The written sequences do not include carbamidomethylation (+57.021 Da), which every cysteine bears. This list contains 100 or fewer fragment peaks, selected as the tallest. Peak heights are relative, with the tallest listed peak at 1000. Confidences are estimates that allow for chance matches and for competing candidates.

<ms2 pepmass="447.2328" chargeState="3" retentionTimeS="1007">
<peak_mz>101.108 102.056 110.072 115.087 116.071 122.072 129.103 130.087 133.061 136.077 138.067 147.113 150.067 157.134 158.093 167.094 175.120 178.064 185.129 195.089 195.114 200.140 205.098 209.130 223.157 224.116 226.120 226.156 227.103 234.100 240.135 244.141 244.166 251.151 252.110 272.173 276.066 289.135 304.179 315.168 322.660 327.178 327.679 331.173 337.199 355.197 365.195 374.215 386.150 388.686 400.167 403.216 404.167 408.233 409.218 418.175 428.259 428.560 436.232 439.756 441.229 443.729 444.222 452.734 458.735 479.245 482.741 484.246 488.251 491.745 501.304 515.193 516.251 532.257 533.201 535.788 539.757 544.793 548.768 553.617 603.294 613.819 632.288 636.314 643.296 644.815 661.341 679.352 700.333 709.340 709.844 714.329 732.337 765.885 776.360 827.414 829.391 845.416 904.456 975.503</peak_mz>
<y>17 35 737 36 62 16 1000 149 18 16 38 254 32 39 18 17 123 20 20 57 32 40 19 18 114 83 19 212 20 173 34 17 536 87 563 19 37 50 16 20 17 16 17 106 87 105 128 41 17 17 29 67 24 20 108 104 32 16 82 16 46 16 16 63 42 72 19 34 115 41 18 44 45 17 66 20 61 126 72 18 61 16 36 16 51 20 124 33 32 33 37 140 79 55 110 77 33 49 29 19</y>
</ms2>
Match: GGHIAKDCKEPK (prob. 99%)
Modified residues: only the fixed ones; Formula: C56H94N18O18S; Calculated monoisotopic mass: 1338.6714 Da; Bond coverage: 10 of 11; Source protein: CCHC-type zinc finger nucleic acid binding protein (CNBP, P62633); Taxon: Homo sapiens; Measured neutral mass: 1338.677 Da
Peak annotations:
immonium K 101.108
immonium E 102.056
immonium H 110.072
y_1-H2O 129.103
y_1-NH3 130.087
y_1 147.113
int(IA-CO) 157.134
int(GH-CO) 167.094
int(IA) 185.129
int(GH) 195.089
int(AK) 200.140
int(HI-CO) 223.157
a_3 224.116
y_2-H2O 226.156
int(EP) 227.103
b_3-H2O 234.100
y_2 244.166
int(HI) 251.151
b_3 252.110
int(DC) 276.066
int(CK) 289.135
int(AKD) 315.168
y_5-NH3(2+) 322.660
y_5(2+) 331.173
a_4 337.199
y_3-H2O 355.197
b_4 365.195
y_6(2+) 388.686
int(CKE-H2O) 400.167
y_10(3+) 409.218
int(CKE) 418.175
b_5 436.232
prec-H2O(3+) 441.229
y_7-H2O(2+) 443.729
y_7-NH3(2+) 444.222
y_7(2+) 452.734
y_8-H2O(2+) 479.245
b_9(2+) 484.246
y_8(2+) 488.251
y_4 501.304
int(KDCK) 532.257
int(DCKE) 533.201
y_9-H2O(2+) 535.788
b_10-H2O(2+) 539.757
y_9(2+) 544.793
b_10(2+) 548.768
y_5 661.341
b_7 679.352
y_6 776.360
y_7 904.456
y_8 975.503

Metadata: The specimen is from Homo sapiens. Sample conditions: material: cell line; strain: IOSE397. The protease here was trypsin. Fragmented using HCD.